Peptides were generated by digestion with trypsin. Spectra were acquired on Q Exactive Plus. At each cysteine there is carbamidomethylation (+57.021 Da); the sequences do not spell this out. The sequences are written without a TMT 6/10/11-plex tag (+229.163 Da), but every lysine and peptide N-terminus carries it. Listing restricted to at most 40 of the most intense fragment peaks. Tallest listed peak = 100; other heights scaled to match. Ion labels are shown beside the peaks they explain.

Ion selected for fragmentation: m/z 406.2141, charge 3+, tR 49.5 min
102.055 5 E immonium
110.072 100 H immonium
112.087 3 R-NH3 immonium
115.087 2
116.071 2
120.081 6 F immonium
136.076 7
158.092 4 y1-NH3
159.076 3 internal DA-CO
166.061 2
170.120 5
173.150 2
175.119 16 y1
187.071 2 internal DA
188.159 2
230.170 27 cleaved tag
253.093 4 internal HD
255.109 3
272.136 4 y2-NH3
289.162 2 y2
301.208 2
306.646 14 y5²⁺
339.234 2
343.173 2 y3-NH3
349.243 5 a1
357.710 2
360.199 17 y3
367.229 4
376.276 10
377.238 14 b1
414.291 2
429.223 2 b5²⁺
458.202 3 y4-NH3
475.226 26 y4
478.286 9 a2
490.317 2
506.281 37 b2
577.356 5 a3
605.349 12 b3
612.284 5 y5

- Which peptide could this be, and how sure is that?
  FEVHDANR
Probability correct: 0.99

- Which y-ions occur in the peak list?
  y1, y2, y3, y4 and y5.

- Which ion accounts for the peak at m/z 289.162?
  m/z 289.162 = y2; the last 2 residues (NR), charge 1+.